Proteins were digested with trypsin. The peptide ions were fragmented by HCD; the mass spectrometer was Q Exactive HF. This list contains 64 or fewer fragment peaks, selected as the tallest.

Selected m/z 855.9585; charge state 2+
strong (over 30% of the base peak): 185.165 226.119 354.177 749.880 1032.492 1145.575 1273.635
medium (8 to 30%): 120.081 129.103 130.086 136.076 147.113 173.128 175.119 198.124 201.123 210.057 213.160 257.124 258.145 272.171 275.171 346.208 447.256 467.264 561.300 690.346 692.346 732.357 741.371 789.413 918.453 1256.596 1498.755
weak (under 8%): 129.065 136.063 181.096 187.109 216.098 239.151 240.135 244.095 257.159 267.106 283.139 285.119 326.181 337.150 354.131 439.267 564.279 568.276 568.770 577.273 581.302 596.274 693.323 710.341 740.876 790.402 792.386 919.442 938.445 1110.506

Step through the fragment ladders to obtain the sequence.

Precursor at m/z 855.9585 and 2+, hence neutral mass 1709.902 Da.

y ladder from the C-terminus, baseline water + proton = 19.018:
y1 147.113: +128.095 = K
y2 275.171: +128.058 = Q
y3 346.208: +71.037 = A
y4 447.256: +101.048 = T
y5 561.300: +114.044 = N
y6 690.346: +129.046 = E
y7 789.413: +99.067 = V
y8 918.453: +129.040 = E
y9 1032.492: +114.039 = N
y10 1145.575: +113.083 = L/I
y11 1273.635: +128.060 = Q
y13 1498.755: +225.120 = a gap that could be P + Q
From the last y ion to the whole peptide (MH+): 212.15 = a gap that could be L/I + V

What the steps support is (212.15 Da)(225.120 Da)QLNEVENTAQK; they leave the rest open. Each L may be isoleucine.

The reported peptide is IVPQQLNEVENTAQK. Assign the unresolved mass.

212.15 Da is IV, whose residues add up to 212.152.
225.120 Da is PQ, whose residues add up to 225.111.
Whole peptide: calculated 1709.895 Da, measured 1709.902.

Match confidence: 99%
Fragment ions: 129.103 = y1-H2O; 130.086 = y1-NH3; 147.113 = y1; 185.165 = a2; 198.124 = internal PQ-CO; 213.160 = b2; 216.098 = internal NT; 226.119 = internal PQ; 244.095 = internal NE; 257.124 = internal QQ; 257.159 = y2-H2O; 258.145 = y2-NH3; 275.171 = y2; 346.208 = y3; 354.177 = internal PQQ; 447.256 = y4; 467.264 = internal PQQL; 561.300 = y5; 581.302 = internal PQQLN; 690.346 = y6; 692.346 = y12-H2O 2+; 740.876 = y13-H2O 2+; 741.371 = y13-NH3 2+; 749.880 = y13 2+; 789.413 = y7; 790.402 = y14-H2O 2+; 918.453 = y8; 1032.492 = y9; 1145.575 = y10; 1273.635 = y11; 1498.755 = y13